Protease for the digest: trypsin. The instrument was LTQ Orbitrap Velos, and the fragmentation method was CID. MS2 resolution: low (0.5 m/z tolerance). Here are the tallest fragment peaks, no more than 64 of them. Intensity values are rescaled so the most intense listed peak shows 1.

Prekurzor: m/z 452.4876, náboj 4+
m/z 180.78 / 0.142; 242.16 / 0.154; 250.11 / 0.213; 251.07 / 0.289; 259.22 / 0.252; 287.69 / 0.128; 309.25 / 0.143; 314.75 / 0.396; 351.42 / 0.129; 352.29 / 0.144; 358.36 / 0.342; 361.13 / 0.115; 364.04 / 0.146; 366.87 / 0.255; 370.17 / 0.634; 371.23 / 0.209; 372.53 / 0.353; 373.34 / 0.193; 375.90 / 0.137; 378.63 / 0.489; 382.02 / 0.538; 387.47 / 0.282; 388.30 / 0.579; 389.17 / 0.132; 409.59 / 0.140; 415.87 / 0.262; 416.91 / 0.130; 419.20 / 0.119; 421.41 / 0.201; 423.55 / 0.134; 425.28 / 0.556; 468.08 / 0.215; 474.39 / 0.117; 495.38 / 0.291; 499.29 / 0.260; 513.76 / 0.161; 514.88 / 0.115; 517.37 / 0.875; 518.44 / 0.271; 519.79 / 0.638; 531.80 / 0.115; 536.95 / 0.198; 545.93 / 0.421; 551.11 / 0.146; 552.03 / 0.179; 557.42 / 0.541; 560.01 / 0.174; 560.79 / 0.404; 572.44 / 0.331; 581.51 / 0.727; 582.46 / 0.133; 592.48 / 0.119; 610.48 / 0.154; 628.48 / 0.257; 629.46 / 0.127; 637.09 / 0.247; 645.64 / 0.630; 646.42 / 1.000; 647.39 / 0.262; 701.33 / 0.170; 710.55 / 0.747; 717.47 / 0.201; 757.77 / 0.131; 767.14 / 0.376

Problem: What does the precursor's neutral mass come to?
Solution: 1805.921 Da, obtained as 4 × (m/z − 1.00728).

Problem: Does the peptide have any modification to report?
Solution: None to report.

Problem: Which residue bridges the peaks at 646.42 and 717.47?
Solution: Gap: 71.05 | Match: alanine (A) | Residue mass: 71.04

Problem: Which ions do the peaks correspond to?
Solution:
y4	517.37
y5 +E	646.42
y6 +A	717.47
y14^3+	519.79
y15^3+ +L	557.42
b7^2+	387.47
b9^2+ +SE	495.38
b10^2+ +T	545.93
b11^2+ +A	581.51
b14^2+ +EEL	767.14
b4^2+ or y4^2+	259.22
b5^2+ or b8^3+	287.69
y3 or b3	388.30
b4-H2O or y4-H2O	499.29
y12^2+ or b12^2+	645.64
y13^2+ or b13^2+	710.55
y4 iso1	518.44
y5 iso1	647.39

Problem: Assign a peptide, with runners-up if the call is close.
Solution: HLHEGAKSETAEELKK (near certain)